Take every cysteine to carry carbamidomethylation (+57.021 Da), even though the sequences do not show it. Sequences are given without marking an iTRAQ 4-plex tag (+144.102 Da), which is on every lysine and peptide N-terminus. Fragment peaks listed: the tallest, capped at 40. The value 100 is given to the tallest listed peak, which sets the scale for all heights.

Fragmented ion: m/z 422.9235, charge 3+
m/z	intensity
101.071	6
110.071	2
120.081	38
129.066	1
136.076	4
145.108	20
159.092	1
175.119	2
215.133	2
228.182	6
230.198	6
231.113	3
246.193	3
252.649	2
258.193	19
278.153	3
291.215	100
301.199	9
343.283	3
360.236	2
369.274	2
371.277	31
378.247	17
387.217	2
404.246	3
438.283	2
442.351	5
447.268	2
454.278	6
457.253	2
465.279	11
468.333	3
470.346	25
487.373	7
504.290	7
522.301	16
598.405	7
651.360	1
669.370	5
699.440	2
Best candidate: LIVQFGSSK
Conf.: 90%
Other candidates: nothing close
Monoisotopic mass: 1265.7587 Da; Bonds covered: 8 of 8; Residues whose order the peaks leave open: none
Matched peaks:
- y1+, 291.215
- imm F, 120.081
- b2+, 371.277
- b3+, 470.346
- cleaved tag, 145.108
- b1+, 258.193
- y2+, 378.247
- y4+, 522.301
- y3+, 465.279
- y4-H2O+, 504.290
- b4+, 598.405
- imm Q, 101.071
- a1+, 230.198
- y5+, 669.370
- a3+, 442.351
- a2+, 343.283
- y2-H2O+, 360.236
- y4-H2O++, 252.649
- y3-H2O+, 447.268
- y5-H2O+, 651.360

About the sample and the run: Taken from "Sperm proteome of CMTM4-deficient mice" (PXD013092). The biological source of the sample is Mus musculus. The proteins underwent trypsin digestion. Tandem mass spectra were obtained on Q Exactive.